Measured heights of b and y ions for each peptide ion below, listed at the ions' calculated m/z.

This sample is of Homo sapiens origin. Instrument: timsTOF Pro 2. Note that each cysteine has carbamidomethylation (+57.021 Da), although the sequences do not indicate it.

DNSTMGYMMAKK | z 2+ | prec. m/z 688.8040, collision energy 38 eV
230.0771 [40] b2
275.2078 [27] y2
317.1092 [26] b3
346.2449 [21] y3
418.1569 [20] b4
477.2854 [51] y4
549.1973 [22] b5
606.2188 [10] b6
608.3259 [30] y5
769.2821 [31] b7
771.3892 [26] y6
828.4106 [72] y7
900.3226 [31] b8
959.4511 [100] y8
1031.3632 [16] b9
1060.4988 [43] y9
1147.5309 [7] y10

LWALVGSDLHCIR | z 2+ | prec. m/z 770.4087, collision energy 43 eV
371.2078 [100] b3
448.2337 [59] y3
484.2918 [67] b4
585.2926 [48] y4
698.3766 [21] y5
813.4036 [35] y6
900.4356 [34] y7
957.4571 [17] y8
1056.5255 [74] y9
1092.5836 [62] b10
1169.6095 [7] y10
1252.6143 [20] b11

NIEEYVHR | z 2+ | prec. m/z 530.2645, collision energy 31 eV
228.1343 [39] b2
312.1779 [63] y2
357.1768 [40] b3
411.2463 [28] y3
574.3096 [30] y4
649.2828 [30] b5
703.3522 [61] y5
748.3512 [34] b6
832.3948 [100] y6
945.4789 [13] y7